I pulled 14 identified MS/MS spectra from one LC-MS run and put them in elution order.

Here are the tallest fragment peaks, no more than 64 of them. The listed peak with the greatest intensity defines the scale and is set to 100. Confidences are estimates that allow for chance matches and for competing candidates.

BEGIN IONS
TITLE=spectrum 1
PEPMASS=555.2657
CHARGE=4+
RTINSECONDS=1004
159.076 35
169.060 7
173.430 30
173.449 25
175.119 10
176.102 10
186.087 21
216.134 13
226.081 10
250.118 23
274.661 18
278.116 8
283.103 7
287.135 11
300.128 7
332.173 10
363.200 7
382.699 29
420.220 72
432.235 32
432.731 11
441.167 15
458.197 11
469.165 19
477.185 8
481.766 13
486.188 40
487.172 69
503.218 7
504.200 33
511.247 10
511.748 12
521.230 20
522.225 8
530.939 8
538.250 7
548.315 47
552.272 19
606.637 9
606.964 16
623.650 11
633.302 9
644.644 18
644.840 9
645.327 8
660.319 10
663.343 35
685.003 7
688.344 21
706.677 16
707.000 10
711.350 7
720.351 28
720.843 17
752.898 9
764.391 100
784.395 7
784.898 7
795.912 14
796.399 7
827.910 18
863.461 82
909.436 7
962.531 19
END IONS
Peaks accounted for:
y1	175.12
y3	363.20
y4	420.22
y5	548.32
y5^2	274.66
y6	663.34
y6^2	332.17
y7	764.39
y7^2	382.70
y8	863.46
y8^2	432.24
y9	962.53
y9^2	481.77
y13^2	720.35
y14^2	784.40
y15^2	827.91
y15^3	552.27
y16^2	909.44
y16^3	606.64
y17^3	644.64
b2	159.08
b3	287.14
y6-18	645.33
y13-64^2	688.34
y13-18^2	711.35
y15-64^2	795.91
int. GQ	186.09
int. SK	216.13
int. NY-28	250.12
int. NY	278.12
y14^2 M+1	784.90
Leading candidate: TGQNYSKSDM[Oxidation]QVVTDKGSTR [0.99]
Molecular formula: C89H148N28O36S
Calculated mass: 2217.0332 Da
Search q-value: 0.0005
Observed mass: 2217.034 Da

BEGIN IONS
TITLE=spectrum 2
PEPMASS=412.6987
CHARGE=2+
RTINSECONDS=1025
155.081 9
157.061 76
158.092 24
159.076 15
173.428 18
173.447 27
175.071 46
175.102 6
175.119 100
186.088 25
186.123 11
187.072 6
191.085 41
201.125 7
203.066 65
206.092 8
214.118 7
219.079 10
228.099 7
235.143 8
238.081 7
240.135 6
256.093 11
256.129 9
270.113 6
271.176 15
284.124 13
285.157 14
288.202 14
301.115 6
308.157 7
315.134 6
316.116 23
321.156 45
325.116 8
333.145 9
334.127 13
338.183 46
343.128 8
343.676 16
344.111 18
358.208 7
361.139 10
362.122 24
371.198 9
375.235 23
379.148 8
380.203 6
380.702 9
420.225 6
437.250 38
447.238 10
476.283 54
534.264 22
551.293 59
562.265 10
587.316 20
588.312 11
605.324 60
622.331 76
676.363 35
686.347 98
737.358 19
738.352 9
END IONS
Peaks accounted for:
y1	175.12
y2	338.18
y3	437.25
y4	551.29
y5	622.33
y6	737.36
b2	203.07
y1-17	158.09
y2-17	321.16
y3-17	420.23
y4-17	534.26
b3-18	256.09
a2	175.07
int. ANV	285.16
int. DAN	301.12
Leading candidate: SDANVYR [0.99]
Molecular formula: C34H53N11O13
Calculated mass: 823.3824 Da
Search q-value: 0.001
Observed mass: 823.383 Da
Probable second peptide in the scan: M[Oxidation]AETSLR (2+, m/z 412.20): b2 219.08, y2 288.20, y3 375.24, y4 476.28, y5 605.32, y6 676.36

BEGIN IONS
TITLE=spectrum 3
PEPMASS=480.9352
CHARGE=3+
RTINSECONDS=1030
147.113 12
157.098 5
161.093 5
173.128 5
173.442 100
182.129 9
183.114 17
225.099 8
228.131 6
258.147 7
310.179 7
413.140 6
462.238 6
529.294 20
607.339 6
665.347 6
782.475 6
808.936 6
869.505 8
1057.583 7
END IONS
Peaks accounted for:
y1	147.11
y6	782.48
y7	869.51
y9	1057.58
y9^2	529.29
y11^2	607.34
b2	228.13
y2-17	258.15
Leading candidate: QVGVSTSTIRHQK [0.90]
Molecular formula: C60H105N21O20
Calculated mass: 1439.7845 Da
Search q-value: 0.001
Observed mass: 1439.784 Da

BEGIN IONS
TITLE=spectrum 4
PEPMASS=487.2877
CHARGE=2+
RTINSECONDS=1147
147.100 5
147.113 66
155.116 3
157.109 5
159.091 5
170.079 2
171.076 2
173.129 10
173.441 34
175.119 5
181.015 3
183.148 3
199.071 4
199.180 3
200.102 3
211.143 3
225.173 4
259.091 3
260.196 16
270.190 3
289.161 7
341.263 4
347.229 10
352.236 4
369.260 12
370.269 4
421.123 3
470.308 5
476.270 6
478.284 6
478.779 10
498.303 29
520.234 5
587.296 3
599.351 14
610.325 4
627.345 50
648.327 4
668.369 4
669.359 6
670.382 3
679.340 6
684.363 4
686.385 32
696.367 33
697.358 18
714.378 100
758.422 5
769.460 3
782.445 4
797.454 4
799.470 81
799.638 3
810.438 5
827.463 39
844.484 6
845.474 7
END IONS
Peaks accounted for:
y1	147.11
y2	260.20
y3	347.23
y4	476.27
b2	270.19
b3	369.26
b4	498.30
b5	627.35
b6	714.38
b7	827.46
b3-17	352.24
b6-18	696.37
b7-17	810.44
a3	341.26
a4	470.31
a5	599.35
a6	686.39
a7	799.47
parent-18^2	478.28
int. EE	259.09
Leading candidate: RIVEESLK [0.99]
Molecular formula: C42H76N12O14
Calculated mass: 972.5604 Da
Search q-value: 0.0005
Observed mass: 972.561 Da

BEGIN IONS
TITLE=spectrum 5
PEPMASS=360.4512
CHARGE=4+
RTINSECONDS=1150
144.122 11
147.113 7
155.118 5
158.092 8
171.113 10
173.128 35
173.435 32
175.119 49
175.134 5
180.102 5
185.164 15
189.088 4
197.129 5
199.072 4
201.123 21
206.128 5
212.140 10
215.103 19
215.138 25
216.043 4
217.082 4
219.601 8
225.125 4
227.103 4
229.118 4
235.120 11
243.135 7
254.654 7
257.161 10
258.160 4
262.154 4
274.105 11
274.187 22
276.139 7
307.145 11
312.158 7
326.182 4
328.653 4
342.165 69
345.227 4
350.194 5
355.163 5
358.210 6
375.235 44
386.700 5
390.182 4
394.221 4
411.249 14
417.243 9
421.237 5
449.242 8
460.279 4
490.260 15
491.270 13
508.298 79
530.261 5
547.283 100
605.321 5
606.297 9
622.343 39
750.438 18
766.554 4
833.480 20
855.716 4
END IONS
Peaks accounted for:
y1	175.12
y2	274.19
y3	411.25
y3^2	206.13
y4	508.30
y4^2	254.65
y5	622.34
y6	750.44
y7^2	449.24
y1-17	158.09
y2-17	257.16
y3-17	394.22
y4-17	491.27
y5-17	605.32
y7-64	833.48
y7-64^2	417.24
a2	185.16
int. M[Oxidation]KN	390.18
Leading candidate: VLESIM[Oxidation]KNPHVR [0.99]
Molecular formula: C62H107N19O18S
Calculated mass: 1437.7762 Da
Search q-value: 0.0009
Observed mass: 1437.776 Da

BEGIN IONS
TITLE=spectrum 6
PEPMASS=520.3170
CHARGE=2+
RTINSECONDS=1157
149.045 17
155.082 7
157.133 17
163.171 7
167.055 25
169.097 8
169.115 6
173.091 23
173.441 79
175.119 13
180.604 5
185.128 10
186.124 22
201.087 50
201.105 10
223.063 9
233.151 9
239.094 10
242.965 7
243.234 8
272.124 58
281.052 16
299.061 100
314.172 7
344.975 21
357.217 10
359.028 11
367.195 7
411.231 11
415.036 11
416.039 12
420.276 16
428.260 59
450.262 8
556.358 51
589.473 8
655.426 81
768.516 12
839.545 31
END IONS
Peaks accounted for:
y1	175.12
y4	428.26
y5	556.36
y6	655.43
y7	768.52
y8	839.55
y8^2	420.28
b2	201.09
b3	272.12
y4-17	411.23
b4-18	367.20
a2	173.09
int. PG	155.08
int. AI-28	157.13
int. AI	185.13
int. EAI	314.17
Leading candidate: AEAIVKPGVR [0.99]
Molecular formula: C46H82N14O13
Calculated mass: 1038.6186 Da
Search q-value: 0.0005
Observed mass: 1038.619 Da

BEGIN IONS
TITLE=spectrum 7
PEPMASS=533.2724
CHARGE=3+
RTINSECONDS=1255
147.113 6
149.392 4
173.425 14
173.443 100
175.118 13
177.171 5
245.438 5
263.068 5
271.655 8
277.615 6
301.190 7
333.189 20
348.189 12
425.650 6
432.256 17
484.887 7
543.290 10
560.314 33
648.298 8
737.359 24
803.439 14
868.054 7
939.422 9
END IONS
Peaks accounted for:
y1	175.12
y3	333.19
y4	432.26
y5	560.31
y8	803.44
b9	939.42
y5-17	543.29
y5-18^2	271.66
Leading candidate: KYIDM[Oxidation]GASGVQVGTR [0.90]
Molecular formula: C67H112N20O23S
Calculated mass: 1596.7930 Da
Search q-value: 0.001
Observed mass: 1596.795 Da

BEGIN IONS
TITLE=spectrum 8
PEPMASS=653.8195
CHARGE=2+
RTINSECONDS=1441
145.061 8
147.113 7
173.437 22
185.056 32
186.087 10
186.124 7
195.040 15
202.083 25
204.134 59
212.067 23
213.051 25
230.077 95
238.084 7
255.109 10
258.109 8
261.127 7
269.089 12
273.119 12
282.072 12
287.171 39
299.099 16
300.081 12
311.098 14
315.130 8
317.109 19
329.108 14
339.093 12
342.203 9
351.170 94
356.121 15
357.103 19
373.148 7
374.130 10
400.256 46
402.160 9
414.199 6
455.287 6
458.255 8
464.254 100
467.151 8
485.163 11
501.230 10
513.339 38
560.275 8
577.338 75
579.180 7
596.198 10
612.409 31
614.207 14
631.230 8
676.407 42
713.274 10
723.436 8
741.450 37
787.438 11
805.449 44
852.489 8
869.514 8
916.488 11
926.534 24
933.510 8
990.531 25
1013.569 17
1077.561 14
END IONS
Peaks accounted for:
y1	147.11
y2	204.13
y3	351.17
y4	464.25
y5	577.34
y6	676.41
y7	805.45
y8	933.51
y9	990.53
y10	1077.56
b2	230.08
b3	317.11
b4	374.13
b6	631.23
y2-18	186.12
y3-64	287.17
y4-64	400.26
y5-64	513.34
y6-64	612.41
y7-64	741.45
y7-18	787.44
y8-64	869.51
y8-17	916.49
y8-18^2	458.26
y9-64	926.53
y10-64	1013.57
b2-18	212.07
b2-17	213.05
b3-18	299.10
b3-17	300.08
b4-18	356.12
b4-17	357.10
b5-17	485.16
b6-17	614.21
b7-17	713.27
a2	202.08
int. SG	145.06
int. GQ	186.09
int. SGQ-18	255.11
int. QE	258.11
int. LM[Oxidation]	261.13
int. SGQ	273.12
int. GQE	315.13
int. EVI	342.20
int. SGQE	402.16
int. GQEV	414.20
int. EVIL	455.29
Leading candidate: DNSGQEVILM[Oxidation]GK [0.99]
Molecular formula: C53H91N15O21S
Calculated mass: 1305.6235 Da
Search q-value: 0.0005
Observed mass: 1305.624 Da

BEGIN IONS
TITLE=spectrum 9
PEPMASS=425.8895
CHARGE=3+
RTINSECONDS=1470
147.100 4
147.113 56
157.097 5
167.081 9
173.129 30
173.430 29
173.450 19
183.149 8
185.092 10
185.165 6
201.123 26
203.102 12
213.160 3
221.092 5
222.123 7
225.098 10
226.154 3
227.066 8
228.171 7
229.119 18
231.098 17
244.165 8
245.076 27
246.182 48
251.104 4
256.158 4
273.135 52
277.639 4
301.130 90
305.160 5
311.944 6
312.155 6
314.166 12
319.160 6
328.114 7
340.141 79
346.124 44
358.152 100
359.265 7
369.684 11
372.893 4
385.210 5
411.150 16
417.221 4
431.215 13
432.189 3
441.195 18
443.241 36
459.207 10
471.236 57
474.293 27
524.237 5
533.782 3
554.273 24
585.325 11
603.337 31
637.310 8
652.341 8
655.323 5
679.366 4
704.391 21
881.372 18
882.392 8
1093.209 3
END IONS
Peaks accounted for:
y1	147.11
y2	246.18
y3	359.27
y4	474.29
y5	603.34
y6	704.39
b2	301.13
b3	358.15
b4	471.24
b8^2	459.21
y2-18	228.17
y5-18	585.33
b3-18	340.14
b5-18	554.27
b5-18^2	277.64
b6-18	655.32
a2	273.14
a4	443.24
int. TT-18	185.09
int. IV-28	185.17
int. DI-28	201.12
int. TT	203.10
int. IV	213.16
int. YG	221.09
int. ED-18	227.07
int. DI	229.12
int. TE	231.10
int. ED	245.08
int. TED-18	328.11
int. TED	346.12
Leading candidate: HYGLTTEDIVK [0.99]
Molecular formula: C57H90N14O19
Calculated mass: 1274.6507 Da
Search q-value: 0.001
Observed mass: 1274.647 Da

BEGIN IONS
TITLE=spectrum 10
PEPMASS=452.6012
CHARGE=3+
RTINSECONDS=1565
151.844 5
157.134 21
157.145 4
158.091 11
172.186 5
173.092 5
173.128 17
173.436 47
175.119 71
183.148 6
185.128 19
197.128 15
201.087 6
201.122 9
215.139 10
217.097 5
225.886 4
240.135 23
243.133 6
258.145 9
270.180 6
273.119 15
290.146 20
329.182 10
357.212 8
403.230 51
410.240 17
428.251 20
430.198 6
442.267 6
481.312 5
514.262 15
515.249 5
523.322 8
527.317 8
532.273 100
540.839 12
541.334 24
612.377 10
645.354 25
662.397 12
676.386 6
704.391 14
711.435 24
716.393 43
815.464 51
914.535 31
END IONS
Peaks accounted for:
y1	175.12
y2	290.15
y3	403.23
y4	532.27
y5	645.35
y6	716.39
y7	815.46
y8	914.54
b2	185.13
b4	442.27
b5	541.33
b7	711.44
y1-17	158.09
y2-17	273.12
y4-18	514.26
y4-17	515.25
b5-18	523.32
a2	157.13
int. AE-28	173.09
int. AE	201.09
int. IE-28	215.14
int. EK-18	240.14
int. IE	243.13
int. EK	258.15
int. VVA	270.18
int. AEK	329.18
int. EKV	357.21
int. AEKV	428.25
Leading candidate: IAEKVVAIEIDR [0.99]
Molecular formula: C60H106N16O19
Calculated mass: 1354.7820 Da
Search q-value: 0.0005
Observed mass: 1354.782 Da

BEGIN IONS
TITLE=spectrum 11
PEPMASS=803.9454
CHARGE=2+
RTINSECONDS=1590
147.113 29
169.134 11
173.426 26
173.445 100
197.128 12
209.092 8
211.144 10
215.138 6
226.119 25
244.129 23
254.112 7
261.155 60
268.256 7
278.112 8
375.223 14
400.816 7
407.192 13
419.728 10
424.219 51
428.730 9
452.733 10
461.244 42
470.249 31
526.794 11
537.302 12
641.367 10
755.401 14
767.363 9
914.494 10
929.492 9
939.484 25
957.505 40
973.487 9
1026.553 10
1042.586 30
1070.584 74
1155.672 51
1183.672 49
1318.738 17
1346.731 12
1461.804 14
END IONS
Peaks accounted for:
y1	147.11
y2	261.16
y3	424.22
y4	537.30
b5	641.37
b6	755.40
b7^2	428.73
b8	957.51
b9	1070.58
b10	1183.67
b11	1346.73
y2-17	244.13
y3-17	407.19
b7-18^2	419.73
b8-18	939.48
b8-18^2	470.25
b9-18^2	526.79
a9	1042.59
a10	1155.67
a11	1318.74
int. TI-18	197.13
int. TI	215.14
int. YN	278.11
Leading candidate: RLEELNTTIIYNK [0.99]
Molecular formula: C71H119N19O23
Calculated mass: 1605.8726 Da
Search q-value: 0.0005
Observed mass: 1605.876 Da

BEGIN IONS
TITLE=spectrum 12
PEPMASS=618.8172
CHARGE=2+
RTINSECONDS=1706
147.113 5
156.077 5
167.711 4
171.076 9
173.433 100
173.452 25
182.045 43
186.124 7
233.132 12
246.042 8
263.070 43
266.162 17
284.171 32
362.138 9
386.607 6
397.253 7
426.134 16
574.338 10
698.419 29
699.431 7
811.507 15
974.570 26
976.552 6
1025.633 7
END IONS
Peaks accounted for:
y1	147.11
y2	284.17
y3	397.25
y6	698.42
y7	811.51
y8	974.57
b2	263.07
b3	426.13
y2-18	266.16
Leading candidate: DM[Oxidation]YLTSLIHK [0.99]
Molecular formula: C55H89N13O17S
Calculated mass: 1235.6220 Da
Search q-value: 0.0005
Observed mass: 1235.620 Da

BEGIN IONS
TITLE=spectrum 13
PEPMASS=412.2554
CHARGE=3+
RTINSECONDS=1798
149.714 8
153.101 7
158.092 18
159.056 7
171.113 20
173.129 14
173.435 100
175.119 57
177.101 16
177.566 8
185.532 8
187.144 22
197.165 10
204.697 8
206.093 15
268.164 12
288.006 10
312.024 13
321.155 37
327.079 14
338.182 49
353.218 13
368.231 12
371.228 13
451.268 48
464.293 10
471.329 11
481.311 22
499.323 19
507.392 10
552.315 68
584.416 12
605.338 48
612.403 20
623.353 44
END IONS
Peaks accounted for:
y1	175.12
y2	338.18
y3	451.27
y4	552.32
y5	623.35
b5	499.32
b6	612.40
y1-17	158.09
y2-17	321.16
y5-18	605.34
b5-18	481.31
a5	471.33
a6	584.42
int. LG	171.11
int. LGIS	371.23
Leading candidate: KLGISLATLYR [0.99]
Molecular formula: C57H99N15O15
Calculated mass: 1233.7445 Da
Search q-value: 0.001
Observed mass: 1233.744 Da

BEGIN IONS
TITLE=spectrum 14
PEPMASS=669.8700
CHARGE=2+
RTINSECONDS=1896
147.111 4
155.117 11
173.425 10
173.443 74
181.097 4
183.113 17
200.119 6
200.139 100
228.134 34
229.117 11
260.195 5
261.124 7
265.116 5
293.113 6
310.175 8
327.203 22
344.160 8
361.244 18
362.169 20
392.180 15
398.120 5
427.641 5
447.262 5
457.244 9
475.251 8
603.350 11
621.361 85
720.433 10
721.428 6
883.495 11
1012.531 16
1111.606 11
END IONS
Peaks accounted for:
y1	147.11
y2	260.20
y3	361.24
y5	621.36
y6	720.43
y7	883.50
y8	1012.53
y9	1111.61
b2	228.13
b3	327.20
y5-18	603.35
b3-17	310.18
a2	200.14
int. VE	229.12
int. PY	261.12
int. YT	265.12
int. EY	293.11
int. PYT-18	344.16
int. PYT	362.17
int. VEY	392.18
Leading candidate: NLVEYVPYTLK [0.99]
Molecular formula: C64H99N13O18
Calculated mass: 1337.7231 Da
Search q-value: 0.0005
Observed mass: 1337.725 Da

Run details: Sample origin: Clostridioides difficile 630. Bait RNAs coupled to adaptor-biotin streptavidin Dynabeads M-270; lysate applied, washed, eluted with LDS sample buffer; LC-MS/MS on Orbitrap Fusion. Protein cleavage by trypsin. MS/MS on Orbitrap Fusion, fragmentation by HCD.